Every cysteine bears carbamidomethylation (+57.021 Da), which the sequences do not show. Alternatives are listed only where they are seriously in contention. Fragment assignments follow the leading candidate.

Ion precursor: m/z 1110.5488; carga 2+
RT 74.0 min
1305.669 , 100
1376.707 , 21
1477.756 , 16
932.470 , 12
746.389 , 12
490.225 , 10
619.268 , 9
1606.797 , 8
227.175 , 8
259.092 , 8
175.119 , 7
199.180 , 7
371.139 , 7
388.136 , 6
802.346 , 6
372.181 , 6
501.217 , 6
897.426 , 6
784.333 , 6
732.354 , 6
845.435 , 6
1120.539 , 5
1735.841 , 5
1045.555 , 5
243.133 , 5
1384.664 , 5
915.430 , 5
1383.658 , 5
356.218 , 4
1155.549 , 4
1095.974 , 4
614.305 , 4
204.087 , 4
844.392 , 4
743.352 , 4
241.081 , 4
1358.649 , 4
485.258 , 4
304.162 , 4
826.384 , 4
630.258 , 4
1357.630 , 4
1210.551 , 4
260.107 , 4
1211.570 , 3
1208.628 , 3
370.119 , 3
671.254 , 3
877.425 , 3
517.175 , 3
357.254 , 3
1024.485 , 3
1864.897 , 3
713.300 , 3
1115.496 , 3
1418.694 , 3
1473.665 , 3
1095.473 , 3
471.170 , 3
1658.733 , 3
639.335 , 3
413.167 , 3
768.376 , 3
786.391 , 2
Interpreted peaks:
| m/z | ion |
|---|---|
| 175.119 | y1+ +R |
| 304.162 | y2+ +E |
| 490.225 | y4+ +GE |
| 619.268 | y5+ +E |
| 732.354 | y6+ +I |
| 845.435 | y7+ +L |
| 932.470 | y8+ +S |
| 1045.555 | y9+ +L |
| 1208.628 | y10+ +Y |
| 1305.669 | y11+ +P |
| 1376.707 | y12+ +A |
| 1477.756 | y13+ +T |
| 1606.797 | y14+ +E |
| 1735.841 | y15+ +E |
| 1864.897 | y16+ +E |
| 227.175 | b2+ +IL |
| 356.218 | b3+ +E |
| 485.258 | b4+ +E |
| 614.305 | b5+ +E |
| 743.352 | b6+ +E |
| 844.392 | b7+ +T |
| 915.430 | b8+ +A |
| 826.384 | b7-H2O+ |
| 897.426 | b8-H2O+ |
| 199.180 | a2+ |
| 241.081 | int EE-H2O |
| 243.133 | int LE |
| 259.092 | int EE |
| 388.136 | int EEE |
| 501.217 | int LEEE |
| 517.175 | int EEEE |
Interpretation: ILEEEETAPYLSLIEGEER - firm
Calculated monoisotopic mass: 2219.0845 Da
Share of listed intensity explained: 69%
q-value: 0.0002
Taxon: Psylliodes chrysocephalus
Precursor neutral mass: 2219.083 Da
Stretches of unproven order: G16-E17

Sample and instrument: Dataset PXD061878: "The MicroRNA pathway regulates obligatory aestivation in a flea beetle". Sample source (organism): Psylliodes chrysocephalus. Recorded for this sample: material: whole body, adult females (pool of 4). Protease used: trypsin. Acquisition details: instrument Q Exactive, fragmentation HCD.